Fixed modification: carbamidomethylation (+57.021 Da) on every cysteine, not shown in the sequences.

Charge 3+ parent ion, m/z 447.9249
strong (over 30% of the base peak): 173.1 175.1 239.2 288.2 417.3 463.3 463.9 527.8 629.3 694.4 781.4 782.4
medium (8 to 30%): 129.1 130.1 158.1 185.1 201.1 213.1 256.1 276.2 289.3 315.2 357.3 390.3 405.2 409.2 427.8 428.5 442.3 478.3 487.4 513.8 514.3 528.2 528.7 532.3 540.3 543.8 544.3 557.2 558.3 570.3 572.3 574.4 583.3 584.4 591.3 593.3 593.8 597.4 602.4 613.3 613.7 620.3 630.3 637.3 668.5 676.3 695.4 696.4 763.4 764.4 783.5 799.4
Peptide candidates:
1. VRITSRPDELR | 0.99
Modified residues: none; Calculated mass: 1340.7524 Da; Precursor error: +0.3 ppm; Intensity explained: 36%; Bonds covered: 7 of 10; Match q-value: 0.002; Source protein: Uncharacterized protein (CHLRE_03g167400v5, A0A2K3DWT8); Location: 269-279; Organism: Chlamydomonas reinhardtii; Order taken from the database: V1-R2, T4-R6
Annotation: b8++ 463.3; y1 175.1; y2 288.2; y5 629.3; b9++ 527.8; y3 417.3; y4 532.3; y9++ 543.8; y5 13C 630.3; b3++ 185.1; y1-NH3 158.1; b2 256.1; y4-H2O 514.3; y8++ 487.4; b6++ 357.3; y5++ 315.2; b10++ 584.4

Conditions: The sample comes from Chlamydomonas reinhardtii. Recorded for this sample: material: cells; genotype: expressing Venus-3xFLAG-tagged chloroplast protein; treatment: anti-FLAG affinity purification; medium: TP medium, air bubbling, 150 umol photons m-2 s-1 light; extract: FLAG pull-down eluate, in-gel tryptic digest. The protease here was trypsin. Acquired on Orbitrap Fusion Lumos. Fragments were measured at unit resolution, so match them within 0.5 m/z.